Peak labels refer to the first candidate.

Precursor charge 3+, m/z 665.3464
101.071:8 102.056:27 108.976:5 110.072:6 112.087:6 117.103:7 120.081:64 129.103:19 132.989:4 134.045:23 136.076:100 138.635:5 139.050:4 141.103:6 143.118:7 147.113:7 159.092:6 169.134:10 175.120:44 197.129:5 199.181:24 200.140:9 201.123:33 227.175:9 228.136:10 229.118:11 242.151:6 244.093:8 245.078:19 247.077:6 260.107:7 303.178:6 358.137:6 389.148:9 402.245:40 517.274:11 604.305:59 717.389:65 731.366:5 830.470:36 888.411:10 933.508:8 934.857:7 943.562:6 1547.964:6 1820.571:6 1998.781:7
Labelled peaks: y1 +R at 175.12, y2 +Q at 303.18, y3 +V at 402.25, y4 +D at 517.27, y5 +S at 604.31, y6 +L at 717.39, y7 +I at 830.47, y8 +L at 943.56, b2 +VC[Carbamidomethyl] at 260.11, b8 at 888.41, internal LI-CO at 199.18, internal VQ-CO at 200.14, internal LS at 201.12, internal LI at 227.18, internal VQ at 228.14, internal LD at 229.12, internal C[Carbamidomethyl]LD at 389.15, imm(Q) at 101.07, imm(E) at 102.06, imm(R-NH3) at 112.09, imm(Y) at 136.08
Best candidate: VC[Carbamidomethyl]LDLSAEYLILSDVQR
Posterior probability: 99%
Mods: carbamidomethylation on C2 | Mass error: -0.8 ppm | Protein match: Enhancer of mRNA-decapping protein 4 (EDC4, Q6P2E9) | Organism: Homo sapiens

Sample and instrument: The biological source of the sample is Homo sapiens. The sample: strain: HCT116; material: cultured cells; extract: cytoplasmic fraction; treatment: untreated; method: shotgun LC-MS/MS, Q Exactive. Digestion of the proteins employed trypsin. Which fragmentation method? HCD.